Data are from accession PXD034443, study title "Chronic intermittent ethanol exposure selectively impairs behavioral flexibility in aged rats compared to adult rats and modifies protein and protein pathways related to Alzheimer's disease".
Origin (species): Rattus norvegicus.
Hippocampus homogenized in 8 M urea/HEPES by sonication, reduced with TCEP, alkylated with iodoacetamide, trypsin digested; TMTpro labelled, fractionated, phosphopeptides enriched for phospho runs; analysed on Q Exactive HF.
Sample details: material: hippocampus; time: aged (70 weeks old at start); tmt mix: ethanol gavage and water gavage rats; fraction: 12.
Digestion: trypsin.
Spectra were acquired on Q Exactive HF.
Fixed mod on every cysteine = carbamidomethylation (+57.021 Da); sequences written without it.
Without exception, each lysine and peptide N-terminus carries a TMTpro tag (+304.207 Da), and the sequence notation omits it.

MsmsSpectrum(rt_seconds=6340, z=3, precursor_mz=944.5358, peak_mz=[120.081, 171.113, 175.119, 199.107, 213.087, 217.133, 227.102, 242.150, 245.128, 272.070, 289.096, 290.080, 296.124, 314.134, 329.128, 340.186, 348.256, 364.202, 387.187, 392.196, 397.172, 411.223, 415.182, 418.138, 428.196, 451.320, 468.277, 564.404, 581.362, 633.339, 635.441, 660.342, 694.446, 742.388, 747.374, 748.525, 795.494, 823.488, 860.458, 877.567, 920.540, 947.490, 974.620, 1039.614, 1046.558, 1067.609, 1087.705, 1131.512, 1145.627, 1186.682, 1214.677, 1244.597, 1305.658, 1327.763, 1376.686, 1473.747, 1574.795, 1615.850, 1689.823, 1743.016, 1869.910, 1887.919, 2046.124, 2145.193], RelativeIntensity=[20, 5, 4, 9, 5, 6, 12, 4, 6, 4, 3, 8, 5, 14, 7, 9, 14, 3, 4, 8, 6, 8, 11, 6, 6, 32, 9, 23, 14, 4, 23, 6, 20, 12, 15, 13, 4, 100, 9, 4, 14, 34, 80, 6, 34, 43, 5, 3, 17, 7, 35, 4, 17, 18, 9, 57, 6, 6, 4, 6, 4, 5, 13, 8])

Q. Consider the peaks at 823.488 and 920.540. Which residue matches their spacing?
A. Between the peaks lies a gap of 97.052, matching proline (P), for which the residue mass is 97.053.

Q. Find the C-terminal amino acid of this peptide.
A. K (lysine).

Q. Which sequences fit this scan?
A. YILEPFFIQCEIPELAIK, 0.99

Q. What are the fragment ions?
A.
120.081: Imm-F
199.107: internal EP-CO
217.133: internal PF-CO
227.102: internal EP
242.150: internal IQ
245.128: internal PF
272.070: internal CE-H2O
289.096: internal QC
290.080: internal CE
340.186: internal LEP
392.196: internal PFF
411.223: internal PELA
418.138: internal QCE
451.320: y1
468.277: b1
564.404: y2
581.362: b2
633.339: internal PFFIQ
635.441: y3
694.446: b3
748.525: y4
795.494: a4
823.488: b4
877.567: y5
920.540: b5
974.620: y6
1039.614: a6
1067.609: b6
1087.705: y7
1186.682: a7
1214.677: b7
1327.763: b8
1615.850: b10

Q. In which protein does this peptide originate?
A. Solute carrier family 7 member 11 (Slc7a11, A0ABK0LY33), residues 184 to 201; number of other genes with the same peptide: 1.

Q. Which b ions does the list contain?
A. b1, b2, b3, b4, b5, b6, b7, b8 and b10.

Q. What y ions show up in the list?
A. y1, y2, y3, y4, y5, y6 and y7.

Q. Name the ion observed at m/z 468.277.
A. The peak at m/z 468.277 is the ion b1, which here means the first residue (Y), charge 1+.